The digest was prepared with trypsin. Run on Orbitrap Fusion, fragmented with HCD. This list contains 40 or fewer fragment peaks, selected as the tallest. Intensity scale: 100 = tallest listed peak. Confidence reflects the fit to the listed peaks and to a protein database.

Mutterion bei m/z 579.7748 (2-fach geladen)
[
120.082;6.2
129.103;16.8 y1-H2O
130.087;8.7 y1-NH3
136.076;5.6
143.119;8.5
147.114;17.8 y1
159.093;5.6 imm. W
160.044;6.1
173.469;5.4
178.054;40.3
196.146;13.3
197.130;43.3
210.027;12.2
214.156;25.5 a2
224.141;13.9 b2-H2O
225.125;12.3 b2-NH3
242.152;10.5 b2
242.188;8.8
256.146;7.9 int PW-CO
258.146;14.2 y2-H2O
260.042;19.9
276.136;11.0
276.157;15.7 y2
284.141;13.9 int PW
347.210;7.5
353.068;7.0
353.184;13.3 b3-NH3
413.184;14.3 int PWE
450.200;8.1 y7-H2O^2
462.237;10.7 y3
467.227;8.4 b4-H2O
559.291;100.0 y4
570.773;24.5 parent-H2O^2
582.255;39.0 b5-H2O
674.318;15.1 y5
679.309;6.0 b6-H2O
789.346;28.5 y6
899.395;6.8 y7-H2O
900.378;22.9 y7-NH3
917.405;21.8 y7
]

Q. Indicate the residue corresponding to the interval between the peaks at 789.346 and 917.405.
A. Peak-to-peak difference 128.059; matches glutamine (Q), residue mass 128.059.

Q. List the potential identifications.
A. QLQDDPWEK, probability 0.99

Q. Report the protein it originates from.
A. 30S ribosomal protein S1 (rpsA, Q1PZV8, Kuenenia stuttgartiensis), residues 462 to 470 (not unique: other genes encoding it, 1).